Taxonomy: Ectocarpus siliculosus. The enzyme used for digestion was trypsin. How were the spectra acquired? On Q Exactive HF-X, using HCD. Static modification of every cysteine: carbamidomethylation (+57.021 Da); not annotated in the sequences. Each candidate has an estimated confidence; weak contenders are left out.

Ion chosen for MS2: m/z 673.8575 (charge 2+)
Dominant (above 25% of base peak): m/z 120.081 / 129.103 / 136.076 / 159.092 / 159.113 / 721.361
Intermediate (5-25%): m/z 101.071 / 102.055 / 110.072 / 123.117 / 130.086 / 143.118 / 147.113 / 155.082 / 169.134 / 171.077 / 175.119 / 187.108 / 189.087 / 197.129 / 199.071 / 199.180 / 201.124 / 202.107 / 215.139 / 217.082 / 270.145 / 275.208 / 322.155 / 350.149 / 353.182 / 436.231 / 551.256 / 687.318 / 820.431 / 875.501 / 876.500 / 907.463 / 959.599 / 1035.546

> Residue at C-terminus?
Arginine, R.

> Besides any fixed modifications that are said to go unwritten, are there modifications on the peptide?
Affirmative: deamidation on N10.

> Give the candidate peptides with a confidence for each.
SVGPVSVGIN(deam)GFGR
Assignment confidence: high

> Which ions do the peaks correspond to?
Imm-F = 120.081, a2 = 159.113, y1 = 175.119, b2 = 187.108, y4 = 436.231, y5 = 551.256, y7 = 721.361, y8 = 820.431, y9 = 907.463

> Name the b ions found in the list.
b2.